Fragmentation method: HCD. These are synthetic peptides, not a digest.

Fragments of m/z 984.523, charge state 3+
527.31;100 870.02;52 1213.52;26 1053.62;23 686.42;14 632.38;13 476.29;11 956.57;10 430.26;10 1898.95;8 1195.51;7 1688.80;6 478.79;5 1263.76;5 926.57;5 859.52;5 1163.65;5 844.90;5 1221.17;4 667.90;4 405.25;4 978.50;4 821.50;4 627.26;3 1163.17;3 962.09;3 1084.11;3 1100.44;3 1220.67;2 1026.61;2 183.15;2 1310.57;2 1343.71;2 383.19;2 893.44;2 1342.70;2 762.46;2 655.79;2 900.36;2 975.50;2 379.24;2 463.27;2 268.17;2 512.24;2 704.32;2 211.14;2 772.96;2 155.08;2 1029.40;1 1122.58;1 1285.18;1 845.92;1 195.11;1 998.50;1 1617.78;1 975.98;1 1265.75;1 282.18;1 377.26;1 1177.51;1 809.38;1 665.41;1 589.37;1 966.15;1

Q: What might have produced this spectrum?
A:
1. GPLDEDGTDEALPPPLAPLPPPPPPPARK, 98%

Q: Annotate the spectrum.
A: 155.08: b2; 183.15: int PL-CO; 195.11: int PP; 211.14: int PL; 268.17: b3; 282.18: int ALP; 379.24: int ALPP; 383.19: b4; 405.25: int LPPP; 430.26: y8++; 476.29: int PPPLA; 478.79: y9++; 512.24: b5; 527.31: y10++; 589.37: int PPLAPL; 627.26: b6; 632.38: y12++; 665.41: y6; 667.90: y13++; 762.46: y7; 772.96: y15++; 821.50: y16++; 859.52: y8; 870.02: y17++; 900.36: b9; 926.57: y18++; 956.57: y9; 962.09: y19++; 1026.61: y20++; 1029.40: b10; 1053.62: y10; 1084.11: y21++; 1100.44: b11; 1195.51: b12-H2O; 1213.52: b12; 1220.67: y24++; 1221.17: y24++ isotope; 1263.76: y12; 1285.18: y25++; 1310.57: b13; 1342.70: y26++; 1617.78: b16; 1688.80: b17; 1898.95: b19

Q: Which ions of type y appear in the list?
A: y6, y7, y8, y9, y10, y12, y13, y15, y16, y17, y18, y19, y20, y21, y24, y25 and y26.

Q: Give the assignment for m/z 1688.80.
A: m/z: 1688.80 | Ion: b17 | Description: the first 17 residues (GPLDEDGTDEALPPPLA), charge 1+